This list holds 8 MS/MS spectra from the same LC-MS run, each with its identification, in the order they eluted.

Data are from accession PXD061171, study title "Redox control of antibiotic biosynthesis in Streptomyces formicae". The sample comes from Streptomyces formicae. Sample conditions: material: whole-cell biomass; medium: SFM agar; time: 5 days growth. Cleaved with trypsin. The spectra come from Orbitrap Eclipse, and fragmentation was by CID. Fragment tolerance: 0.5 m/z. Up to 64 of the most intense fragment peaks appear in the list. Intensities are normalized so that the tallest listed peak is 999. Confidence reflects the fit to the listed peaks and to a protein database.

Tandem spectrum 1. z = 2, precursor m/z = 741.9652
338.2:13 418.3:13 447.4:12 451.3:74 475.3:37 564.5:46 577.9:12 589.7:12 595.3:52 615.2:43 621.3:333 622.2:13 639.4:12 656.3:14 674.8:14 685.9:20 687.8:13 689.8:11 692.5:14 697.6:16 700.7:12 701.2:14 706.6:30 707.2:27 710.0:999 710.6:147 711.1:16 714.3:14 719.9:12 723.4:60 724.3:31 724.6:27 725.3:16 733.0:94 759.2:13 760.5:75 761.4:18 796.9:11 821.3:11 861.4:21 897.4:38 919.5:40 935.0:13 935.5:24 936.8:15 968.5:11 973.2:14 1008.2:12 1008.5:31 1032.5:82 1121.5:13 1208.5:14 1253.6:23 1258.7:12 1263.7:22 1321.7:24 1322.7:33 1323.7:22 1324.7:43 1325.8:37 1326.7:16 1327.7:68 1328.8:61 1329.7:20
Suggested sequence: (+304.21)-GLM(+15.99)TPVIK(+304.21) (strong)
Fragment annotation:
338.2 13 n/a
418.3 13 n/a
447.4 12 n/a
451.3 74 y1
475.3 37 b2
564.5 46 y2
577.9 12 n/a
589.7 12 n/a
595.3 52 n/a
615.2 43 n/a
621.3 333 n/a
622.2 13 n/a
639.4 12 n/a
656.3 14 n/a
674.8 14 n/a
685.9 20 n/a
687.8 13 n/a
689.8 11 n/a
692.5 14 n/a
697.6 16 n/a
700.7 12 n/a
701.2 14 n/a
706.6 30 n/a
707.2 27 n/a
710.0 999 n/a
710.6 147 n/a
711.1 16 n/a
714.3 14 n/a
719.9 12 n/a
723.4 60 b4
724.3 31 b4 iso1
724.6 27 n/a
725.3 16 n/a
733.0 94 parent-H2O^2
759.2 13 n/a
760.5 75 y4
761.4 18 y4 iso1
796.9 11 n/a
821.3 11 n/a
861.4 21 y5
897.4 38 n/a
919.5 40 b6
935.0 13 n/a
935.5 24 n/a
936.8 15 n/a
968.5 11 n/a
973.2 14 n/a
1008.2 12 n/a
1008.5 31 y6
1032.5 82 b7
1121.5 13 n/a
1208.5 14 n/a
1253.6 23 n/a
1258.7 12 n/a
1263.7 22 n/a
1321.7 24 n/a
1322.7 33 n/a
1323.7 22 n/a
1324.7 43 n/a
1325.8 37 n/a
1326.7 16 n/a
1327.7 68 n/a
1328.8 61 n/a
1329.7 20 n/a

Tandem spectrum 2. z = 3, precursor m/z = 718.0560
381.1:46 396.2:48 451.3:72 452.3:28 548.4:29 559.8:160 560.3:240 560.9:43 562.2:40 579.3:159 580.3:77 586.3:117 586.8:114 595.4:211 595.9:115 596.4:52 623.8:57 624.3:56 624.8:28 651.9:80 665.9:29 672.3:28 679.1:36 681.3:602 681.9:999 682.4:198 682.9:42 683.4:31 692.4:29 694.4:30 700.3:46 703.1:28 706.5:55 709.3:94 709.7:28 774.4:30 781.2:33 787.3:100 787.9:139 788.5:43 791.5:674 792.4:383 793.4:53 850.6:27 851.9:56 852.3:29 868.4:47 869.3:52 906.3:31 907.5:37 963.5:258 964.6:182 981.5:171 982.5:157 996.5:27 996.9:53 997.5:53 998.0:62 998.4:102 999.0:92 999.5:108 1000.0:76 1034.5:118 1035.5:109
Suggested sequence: (+304.21)-TVFESIHAGDPDQK(+304.21) (very strong)
Fragment annotation:
381.1 46 n/a
396.2 48 n/a
451.3 72 y1
452.3 28 y1 iso1
548.4 29 n/a
559.8 160 n/a
560.3 240 b7^2
560.9 43 n/a
562.2 40 n/a
579.3 159 y2
580.3 77 y2 iso1
586.3 117 y8^2 or b8-H2O^2
586.8 114 n/a
595.4 211 b8^2
595.9 115 n/a
596.4 52 n/a
623.8 57 b9^2
624.3 56 n/a
624.8 28 n/a
651.9 80 n/a
665.9 29 n/a
672.3 28 n/a
679.1 36 n/a
681.3 602 b10^2
681.9 999 n/a
682.4 198 n/a
682.9 42 n/a
683.4 31 n/a
692.4 29 n/a
694.4 30 y3
700.3 46 n/a
703.1 28 n/a
706.5 55 n/a
709.3 94 n/a
709.7 28 n/a
774.4 30 y4-NH3
781.2 33 n/a
787.3 100 n/a
787.9 139 b12^2
788.5 43 n/a
791.5 674 y4
792.4 383 y4 iso1
793.4 53 n/a
850.6 27 n/a
851.9 56 n/a
852.3 29 n/a
868.4 47 b5
869.3 52 n/a
906.3 31 n/a
907.5 37 n/a
963.5 258 y6
964.6 182 y6 iso1
981.5 171 b6
982.5 157 n/a
996.5 27 n/a
996.9 53 n/a
997.5 53 n/a
998.0 62 n/a
998.4 102 n/a
999.0 92 n/a
999.5 108 n/a
1000.0 76 n/a
1034.5 118 y7
1035.5 109 n/a

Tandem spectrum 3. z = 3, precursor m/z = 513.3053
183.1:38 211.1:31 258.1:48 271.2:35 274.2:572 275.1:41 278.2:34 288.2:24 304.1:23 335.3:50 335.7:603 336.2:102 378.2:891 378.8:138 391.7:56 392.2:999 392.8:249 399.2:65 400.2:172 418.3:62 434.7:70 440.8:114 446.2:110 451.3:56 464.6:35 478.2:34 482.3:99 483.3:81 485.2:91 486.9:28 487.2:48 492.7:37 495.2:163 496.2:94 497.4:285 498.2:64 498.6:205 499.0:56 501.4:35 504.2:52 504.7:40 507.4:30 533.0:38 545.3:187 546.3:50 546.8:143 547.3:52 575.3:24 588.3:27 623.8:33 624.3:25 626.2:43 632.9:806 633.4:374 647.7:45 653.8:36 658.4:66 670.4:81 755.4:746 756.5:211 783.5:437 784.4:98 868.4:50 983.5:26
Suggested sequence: (+304.21)-LHDLPIVGDVR (very strong)
Fragment annotation:
183.1 38 n/a
211.1 31 n/a
258.1 48 n/a
271.2 35 n/a
274.2 572 y2
275.1 41 n/a
278.2 34 b2^2
288.2 24 n/a
304.1 23 n/a
335.3 50 n/a
335.7 603 b3^2
336.2 102 n/a
378.2 891 y7^2
378.8 138 n/a
391.7 56 n/a
392.2 999 b4^2
392.8 249 n/a
399.2 65 n/a
400.2 172 n/a
418.3 62 b1
434.7 70 y8^2
440.8 114 b5^2
446.2 110 y4
451.3 56 n/a
464.6 35 n/a
478.2 34 n/a
482.3 99 n/a
483.3 81 n/a
485.2 91 n/a
486.9 28 n/a
487.2 48 n/a
492.7 37 n/a
495.2 163 n/a
496.2 94 n/a
497.4 285 b6^2
498.2 64 n/a
498.6 205 n/a
499.0 56 n/a
501.4 35 n/a
504.2 52 n/a
504.7 40 n/a
507.4 30 n/a
533.0 38 n/a
545.3 187 y5
546.3 50 y5 iso1
546.8 143 b7^2
547.3 52 n/a
575.3 24 b8^2
588.3 27 n/a
623.8 33 n/a
624.3 25 n/a
626.2 43 n/a
632.9 806 b9^2
633.4 374 n/a
647.7 45 n/a
653.8 36 n/a
658.4 66 y6
670.4 81 b3
755.4 746 y7
756.5 211 y7 iso1
783.5 437 b4
784.4 98 b4 iso1
868.4 50 y8
983.5 26 y9

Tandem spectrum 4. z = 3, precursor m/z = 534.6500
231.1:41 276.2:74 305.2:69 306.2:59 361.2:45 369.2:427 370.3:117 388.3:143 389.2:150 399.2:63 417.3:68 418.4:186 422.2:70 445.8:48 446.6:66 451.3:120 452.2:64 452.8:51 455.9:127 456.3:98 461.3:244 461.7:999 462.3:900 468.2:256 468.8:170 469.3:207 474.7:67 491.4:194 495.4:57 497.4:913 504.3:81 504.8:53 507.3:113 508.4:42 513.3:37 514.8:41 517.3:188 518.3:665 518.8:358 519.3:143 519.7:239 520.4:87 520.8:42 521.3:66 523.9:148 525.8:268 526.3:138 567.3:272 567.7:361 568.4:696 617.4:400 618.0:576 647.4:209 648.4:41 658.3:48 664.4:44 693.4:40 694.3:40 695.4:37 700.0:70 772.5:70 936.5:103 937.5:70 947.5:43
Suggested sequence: (+304.21)-LGAFEGGVVVPPR (very strong)
Fragment annotation:
231.1 41 n/a
276.2 74 n/a
305.2 69 n/a
306.2 59 n/a
361.2 45 n/a
369.2 427 y3
370.3 117 y3 iso1
388.3 143 n/a
389.2 150 n/a
399.2 63 n/a
417.3 68 n/a
418.4 186 b1
422.2 70 n/a
445.8 48 n/a
446.6 66 n/a
451.3 120 y4-NH3
452.2 64 n/a
452.8 51 n/a
455.9 127 n/a
456.3 98 n/a
461.3 244 n/a
461.7 999 n/a
462.3 900 n/a
468.2 256 y4
468.8 170 b7^2
469.3 207 n/a
474.7 67 n/a
491.4 194 n/a
495.4 57 n/a
497.4 913 n/a
504.3 81 n/a
504.8 53 n/a
507.3 113 n/a
508.4 42 n/a
513.3 37 n/a
514.8 41 n/a
517.3 188 n/a
518.3 665 b8^2 or a3
518.8 358 n/a
519.3 143 n/a
519.7 239 n/a
520.4 87 n/a
520.8 42 n/a
521.3 66 n/a
523.9 148 n/a
525.8 268 n/a
526.3 138 n/a
567.3 272 y5
567.7 361 b9^2
568.4 696 n/a
617.4 400 b10^2
618.0 576 n/a
647.4 209 n/a
648.4 41 n/a
658.3 48 n/a
664.4 44 n/a
693.4 40 b4
694.3 40 n/a
695.4 37 n/a
700.0 70 n/a
772.5 70 n/a
936.5 103 b7
937.5 70 b7 iso1
947.5 43 n/a

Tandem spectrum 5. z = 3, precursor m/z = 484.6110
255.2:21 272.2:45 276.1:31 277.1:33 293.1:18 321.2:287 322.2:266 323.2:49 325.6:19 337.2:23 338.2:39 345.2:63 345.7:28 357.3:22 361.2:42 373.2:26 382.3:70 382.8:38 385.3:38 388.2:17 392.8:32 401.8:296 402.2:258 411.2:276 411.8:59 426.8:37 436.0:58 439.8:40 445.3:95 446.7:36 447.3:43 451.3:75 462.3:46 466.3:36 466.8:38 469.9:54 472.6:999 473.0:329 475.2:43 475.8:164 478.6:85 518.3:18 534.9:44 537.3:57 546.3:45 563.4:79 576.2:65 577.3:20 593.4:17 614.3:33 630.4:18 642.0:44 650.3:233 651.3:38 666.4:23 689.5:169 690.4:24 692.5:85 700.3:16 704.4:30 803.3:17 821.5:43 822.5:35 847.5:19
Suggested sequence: (+304.21)-AAELLSTTWR (strong)
Fragment annotation:
255.2 21 n/a
272.2 45 n/a
276.1 31 n/a
277.1 33 n/a
293.1 18 n/a
321.2 287 n/a
322.2 266 n/a
323.2 49 n/a
325.6 19 n/a
337.2 23 n/a
338.2 39 n/a
345.2 63 n/a
345.7 28 n/a
357.3 22 n/a
361.2 42 y2
373.2 26 n/a
382.3 70 y6^2
382.8 38 n/a
385.3 38 n/a
388.2 17 n/a
392.8 32 n/a
401.8 296 b5^2
402.2 258 n/a
411.2 276 n/a
411.8 59 n/a
426.8 37 n/a
436.0 58 n/a
439.8 40 n/a
445.3 95 b6^2 or y3-NH3
446.7 36 n/a
447.3 43 b2
451.3 75 n/a
462.3 46 y3
466.3 36 n/a
466.8 38 n/a
469.9 54 n/a
472.6 999 n/a
473.0 329 n/a
475.2 43 n/a
475.8 164 n/a
478.6 85 parent-H2O^3
518.3 18 n/a
534.9 44 n/a
537.3 57 n/a
546.3 45 n/a
563.4 79 y4
576.2 65 n/a
577.3 20 n/a
593.4 17 n/a
614.3 33 n/a
630.4 18 n/a
642.0 44 n/a
650.3 233 y5
651.3 38 y5 iso1
666.4 23 n/a
689.5 169 b4
690.4 24 b4 iso1
692.5 85 n/a
700.3 16 n/a
704.4 30 n/a
803.3 17 n/a
821.5 43 n/a
822.5 35 n/a
847.5 19 n/a

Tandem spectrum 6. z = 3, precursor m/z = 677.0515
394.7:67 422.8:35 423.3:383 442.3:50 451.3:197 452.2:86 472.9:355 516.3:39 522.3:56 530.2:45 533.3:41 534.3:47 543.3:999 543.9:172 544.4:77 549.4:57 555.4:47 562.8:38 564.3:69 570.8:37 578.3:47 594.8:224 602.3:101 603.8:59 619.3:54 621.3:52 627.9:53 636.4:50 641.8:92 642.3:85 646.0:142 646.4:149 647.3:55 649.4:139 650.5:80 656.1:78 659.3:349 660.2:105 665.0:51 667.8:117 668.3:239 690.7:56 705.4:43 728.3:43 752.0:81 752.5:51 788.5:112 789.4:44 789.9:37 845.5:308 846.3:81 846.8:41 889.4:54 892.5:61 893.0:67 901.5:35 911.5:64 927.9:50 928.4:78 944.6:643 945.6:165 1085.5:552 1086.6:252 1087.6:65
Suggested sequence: (+304.21)-LQELGVPVTWEQVAR (very strong)
Fragment annotation:
394.7 67 n/a
422.8 35 n/a
423.3 383 b5^2
442.3 50 n/a
451.3 197 n/a
452.2 86 n/a
472.9 355 b6^2
516.3 39 n/a
522.3 56 n/a
530.2 45 n/a
533.3 41 n/a
534.3 47 n/a
543.3 999 y9^2
543.9 172 n/a
544.4 77 n/a
549.4 57 n/a
555.4 47 n/a
562.8 38 n/a
564.3 69 n/a
570.8 37 b8^2
578.3 47 n/a
594.8 224 n/a
602.3 101 y5
603.8 59 n/a
619.3 54 n/a
621.3 52 n/a
627.9 53 n/a
636.4 50 n/a
641.8 92 n/a
642.3 85 n/a
646.0 142 n/a
646.4 149 n/a
647.3 55 n/a
649.4 139 n/a
650.5 80 n/a
656.1 78 n/a
659.3 349 n/a
660.2 105 n/a
665.0 51 n/a
667.8 117 n/a
668.3 239 n/a
690.7 56 n/a
705.4 43 n/a
728.3 43 n/a
752.0 81 n/a
752.5 51 n/a
788.5 112 b4 or y6
789.4 44 n/a
789.9 37 n/a
845.5 308 b5
846.3 81 b5 iso1
846.8 41 n/a
889.4 54 y7
892.5 61 b13^2
893.0 67 n/a
901.5 35 n/a
911.5 64 n/a
927.9 50 n/a
928.4 78 n/a
944.6 643 b6
945.6 165 b6 iso1
1085.5 552 y9
1086.6 252 y9 iso1
1087.6 65 n/a

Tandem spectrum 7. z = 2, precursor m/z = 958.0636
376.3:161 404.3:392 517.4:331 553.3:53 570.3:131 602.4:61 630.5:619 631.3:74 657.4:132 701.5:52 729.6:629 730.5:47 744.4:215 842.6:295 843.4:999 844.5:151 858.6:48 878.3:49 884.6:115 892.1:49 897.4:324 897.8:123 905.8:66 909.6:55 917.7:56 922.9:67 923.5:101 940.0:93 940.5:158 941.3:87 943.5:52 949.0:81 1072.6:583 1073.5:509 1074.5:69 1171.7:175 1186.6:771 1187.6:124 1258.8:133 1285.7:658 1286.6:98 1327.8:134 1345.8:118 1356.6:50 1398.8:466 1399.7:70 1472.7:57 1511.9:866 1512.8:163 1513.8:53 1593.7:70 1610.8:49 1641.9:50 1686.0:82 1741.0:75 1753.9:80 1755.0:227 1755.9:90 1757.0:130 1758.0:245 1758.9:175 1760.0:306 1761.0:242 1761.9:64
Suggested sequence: (+304.21)-VLLVLDDVSSPAQVR (very strong)
Fragment annotation:
376.3 161 a1
404.3 392 b1
517.4 331 b2
553.3 53 y5-NH3
570.3 131 y5
602.4 61 a3
630.5 619 b3
631.3 74 b3 iso1
657.4 132 y6
701.5 52 a4
729.6 629 b4
730.5 47 b4 iso1
744.4 215 y7
842.6 295 b5
843.4 999 y8
844.5 151 y8 iso1
858.6 48 n/a
878.3 49 n/a
884.6 115 n/a
892.1 49 n/a
897.4 324 n/a
897.8 123 n/a
905.8 66 n/a
909.6 55 n/a
917.7 56 n/a
922.9 67 n/a
923.5 101 n/a
940.0 93 n/a
940.5 158 y9-H2O
941.3 87 y9-H2O iso1
943.5 52 n/a
949.0 81 parent-H2O^2
1072.6 583 b7
1073.5 509 y10
1074.5 69 y10 iso1
1171.7 175 b8
1186.6 771 y11
1187.6 124 y11 iso1
1258.8 133 b9
1285.7 658 y12
1286.6 98 y12 iso1
1327.8 134 b10-H2O
1345.8 118 b10
1356.6 50 n/a
1398.8 466 y13
1399.7 70 y13 iso1
1472.7 57 n/a
1511.9 866 y14
1512.8 163 y14 iso1
1513.8 53 n/a
1593.7 70 n/a
1610.8 49 n/a
1641.9 50 b13
1686.0 82 n/a
1741.0 75 b14
1753.9 80 n/a
1755.0 227 n/a
1755.9 90 n/a
1757.0 130 n/a
1758.0 245 n/a
1758.9 175 n/a
1760.0 306 n/a
1761.0 242 n/a
1761.9 64 n/a

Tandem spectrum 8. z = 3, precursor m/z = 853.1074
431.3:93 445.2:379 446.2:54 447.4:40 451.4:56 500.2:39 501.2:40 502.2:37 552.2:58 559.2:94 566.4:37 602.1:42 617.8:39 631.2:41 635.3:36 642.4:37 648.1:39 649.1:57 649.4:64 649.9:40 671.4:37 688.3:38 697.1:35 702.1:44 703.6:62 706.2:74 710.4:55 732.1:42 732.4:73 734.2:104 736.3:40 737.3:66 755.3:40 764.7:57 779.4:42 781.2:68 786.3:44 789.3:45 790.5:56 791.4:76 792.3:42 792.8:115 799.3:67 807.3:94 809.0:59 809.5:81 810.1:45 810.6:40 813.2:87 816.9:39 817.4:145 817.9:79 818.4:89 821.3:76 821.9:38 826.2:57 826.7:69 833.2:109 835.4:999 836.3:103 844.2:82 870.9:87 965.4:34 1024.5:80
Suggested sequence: (+304.21)-ATGTVTAQSVSGDIDINLYDGR (strong)
Fragment annotation:
431.3 93 n/a
445.2 379 n/a
446.2 54 n/a
447.4 40 n/a
451.4 56 n/a
500.2 39 n/a
501.2 40 n/a
502.2 37 n/a
552.2 58 n/a
559.2 94 n/a
566.4 37 n/a
602.1 42 n/a
617.8 39 n/a
631.2 41 n/a
635.3 36 b4
642.4 37 n/a
648.1 39 n/a
649.1 57 n/a
649.4 64 n/a
649.9 40 n/a
671.4 37 n/a
688.3 38 n/a
697.1 35 n/a
702.1 44 n/a
703.6 62 n/a
706.2 74 n/a
710.4 55 n/a
732.1 42 n/a
732.4 73 n/a
734.2 104 b5
736.3 40 n/a
737.3 66 y6
755.3 40 n/a
764.7 57 n/a
779.4 42 n/a
781.2 68 n/a
786.3 44 n/a
789.3 45 n/a
790.5 56 n/a
791.4 76 n/a
792.3 42 n/a
792.8 115 n/a
799.3 67 n/a
807.3 94 n/a
809.0 59 n/a
809.5 81 n/a
810.1 45 n/a
810.6 40 n/a
813.2 87 n/a
816.9 39 n/a
817.4 145 b6-H2O or y15-H2O^2
817.9 79 n/a
818.4 89 n/a
821.3 76 n/a
821.9 38 n/a
826.2 57 n/a
826.7 69 n/a
833.2 109 y7-NH3
835.4 999 b6
836.3 103 b6 iso1
844.2 82 n/a
870.9 87 n/a
965.4 34 y8
1024.5 80 b18^2